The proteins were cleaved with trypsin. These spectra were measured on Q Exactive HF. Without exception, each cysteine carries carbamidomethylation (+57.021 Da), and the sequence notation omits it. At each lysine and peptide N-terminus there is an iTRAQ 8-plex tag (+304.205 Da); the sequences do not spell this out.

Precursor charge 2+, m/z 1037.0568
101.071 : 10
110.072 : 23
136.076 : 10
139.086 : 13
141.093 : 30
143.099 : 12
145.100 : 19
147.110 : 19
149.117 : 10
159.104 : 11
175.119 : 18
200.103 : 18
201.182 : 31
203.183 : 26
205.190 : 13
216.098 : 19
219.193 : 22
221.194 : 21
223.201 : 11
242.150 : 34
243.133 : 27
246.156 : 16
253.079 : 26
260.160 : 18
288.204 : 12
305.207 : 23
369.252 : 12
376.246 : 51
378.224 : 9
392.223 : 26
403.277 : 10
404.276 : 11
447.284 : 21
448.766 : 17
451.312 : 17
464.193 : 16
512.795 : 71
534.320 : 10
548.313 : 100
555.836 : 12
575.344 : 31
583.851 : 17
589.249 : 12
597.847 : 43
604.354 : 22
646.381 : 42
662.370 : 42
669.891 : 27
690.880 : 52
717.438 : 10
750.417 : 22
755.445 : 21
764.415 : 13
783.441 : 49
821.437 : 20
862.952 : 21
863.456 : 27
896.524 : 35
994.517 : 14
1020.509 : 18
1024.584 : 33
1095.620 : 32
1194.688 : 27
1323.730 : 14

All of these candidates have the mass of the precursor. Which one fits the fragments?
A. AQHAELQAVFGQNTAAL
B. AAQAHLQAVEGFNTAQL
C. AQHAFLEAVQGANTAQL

Option B. Matching b and y ions: 1 for A, 17 for B and 4 for C.

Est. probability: 0.99
Matched peaks: 260.160 [y2], 376.246 [b1], 447.284 [b2], 575.344 [b3], 646.381 [b4], 783.441 [b5], 896.524 [b6], 1024.584 [b7], 1095.620 [b8], 548.313 [b8++], 1194.688 [b9], 597.847 [b9++], 1323.730 [b10], 662.370 [b10++], 690.880 [b11++], 764.415 [b12++], 821.437 [b13++], 242.150 [y2-H2O], 243.133 [y2-NH3], 862.952 [b14-H2O++], 755.445 [a5], 200.103 [int AQ], 216.098 [int NT], 101.071 [imm. Q], 110.072 [imm. H], 863.456 [b14-H2O++ isotope]